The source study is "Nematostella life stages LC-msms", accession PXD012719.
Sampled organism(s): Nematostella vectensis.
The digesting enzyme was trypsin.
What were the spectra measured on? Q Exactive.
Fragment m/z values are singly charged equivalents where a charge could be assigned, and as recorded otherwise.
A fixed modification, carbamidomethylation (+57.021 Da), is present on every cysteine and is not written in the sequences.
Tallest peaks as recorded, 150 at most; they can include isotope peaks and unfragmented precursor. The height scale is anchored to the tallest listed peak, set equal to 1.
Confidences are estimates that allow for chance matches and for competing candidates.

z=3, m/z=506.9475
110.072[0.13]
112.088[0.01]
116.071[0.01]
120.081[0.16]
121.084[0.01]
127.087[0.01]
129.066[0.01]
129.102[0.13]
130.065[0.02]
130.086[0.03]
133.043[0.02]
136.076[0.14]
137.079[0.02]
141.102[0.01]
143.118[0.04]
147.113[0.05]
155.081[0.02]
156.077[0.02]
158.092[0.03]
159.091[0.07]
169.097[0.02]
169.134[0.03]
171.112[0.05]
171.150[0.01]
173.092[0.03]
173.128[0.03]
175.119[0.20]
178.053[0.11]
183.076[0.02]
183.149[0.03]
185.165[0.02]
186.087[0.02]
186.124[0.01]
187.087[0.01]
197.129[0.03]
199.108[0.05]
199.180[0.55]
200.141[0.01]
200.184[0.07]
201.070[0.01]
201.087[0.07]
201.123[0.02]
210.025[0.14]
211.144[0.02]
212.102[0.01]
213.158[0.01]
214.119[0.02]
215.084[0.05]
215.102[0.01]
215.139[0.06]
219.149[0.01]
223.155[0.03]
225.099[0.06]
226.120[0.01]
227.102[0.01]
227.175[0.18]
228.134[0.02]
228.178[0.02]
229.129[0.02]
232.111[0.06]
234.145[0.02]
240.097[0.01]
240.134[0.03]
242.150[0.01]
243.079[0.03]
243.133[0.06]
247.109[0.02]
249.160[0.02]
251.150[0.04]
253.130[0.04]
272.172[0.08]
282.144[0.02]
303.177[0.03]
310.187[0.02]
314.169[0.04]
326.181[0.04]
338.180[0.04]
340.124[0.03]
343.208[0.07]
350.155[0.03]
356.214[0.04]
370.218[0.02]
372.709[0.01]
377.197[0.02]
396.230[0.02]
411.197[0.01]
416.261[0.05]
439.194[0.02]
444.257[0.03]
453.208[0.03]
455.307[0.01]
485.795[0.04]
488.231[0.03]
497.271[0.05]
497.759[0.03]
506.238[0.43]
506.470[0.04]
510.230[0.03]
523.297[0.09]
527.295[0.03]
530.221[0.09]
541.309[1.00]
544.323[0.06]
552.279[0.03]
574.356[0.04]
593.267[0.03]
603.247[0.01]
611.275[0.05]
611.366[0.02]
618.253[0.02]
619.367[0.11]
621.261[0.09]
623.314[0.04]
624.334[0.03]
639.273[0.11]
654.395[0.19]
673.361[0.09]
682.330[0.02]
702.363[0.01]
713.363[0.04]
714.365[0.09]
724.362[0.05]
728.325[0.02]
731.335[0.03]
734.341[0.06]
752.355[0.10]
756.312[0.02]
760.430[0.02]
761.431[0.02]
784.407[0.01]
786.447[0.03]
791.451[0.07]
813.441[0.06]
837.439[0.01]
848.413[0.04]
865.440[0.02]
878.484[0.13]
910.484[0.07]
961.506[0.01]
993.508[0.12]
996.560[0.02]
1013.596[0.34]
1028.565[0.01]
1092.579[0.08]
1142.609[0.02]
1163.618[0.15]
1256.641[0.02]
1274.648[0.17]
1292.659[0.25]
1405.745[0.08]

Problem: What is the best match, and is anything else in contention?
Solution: LLEAVDSHIPTPAR
Certainty: 0.99
Alternative assignments: -

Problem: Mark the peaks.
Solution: 541.309: y5, 199.180: a2, 1292.659: y12, 175.119: y1, 654.395: y6, 227.175: b2, 1274.648: y12-H2O, 1163.618: y11, 110.072: Imm-H, 878.484: y8, 993.508: y9, 523.297: y5-H2O, 1092.579: y10, 1405.745: y13, 343.208: y3, 791.451: y7, 201.087: int EA, 200.184: a2 iso1, 243.133: int LE, 225.099: int SH, 215.139: int LE-CO, 171.112: int AV, 199.108: int PT, 338.180: int SHI, 143.118: int AV-CO, 356.214: b3, 314.169: int LEA, 326.181: y3-NH3, 251.150: int HI, 173.092: int EA-CO, 158.092: y1-NH3, 183.149: int IP-CO, 444.257: y4, 223.155: int HI-CO, 340.124: int DSH, 453.208: int DSHI, 183.076: int EA-H2O, 229.129: y2-NH3, 228.178: b2 iso1, 169.097: int PA, 211.144: int IP, 396.230: y7++, 439.194: int VDSH, 865.440: b8, 214.119: y4-NH3++, 215.102: int VD, 141.102: int PA-CO, 112.088: Imm-R-NH3

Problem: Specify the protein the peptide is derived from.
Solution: Elongation factor Tu (NEMVEDRAFT_v1g229673, A7S8T2), residues 202 to 215.

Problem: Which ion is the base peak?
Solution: The peak at m/z 541.309 belongs to y5, i.e. the last 5 residues (PTPAR), charge 1+.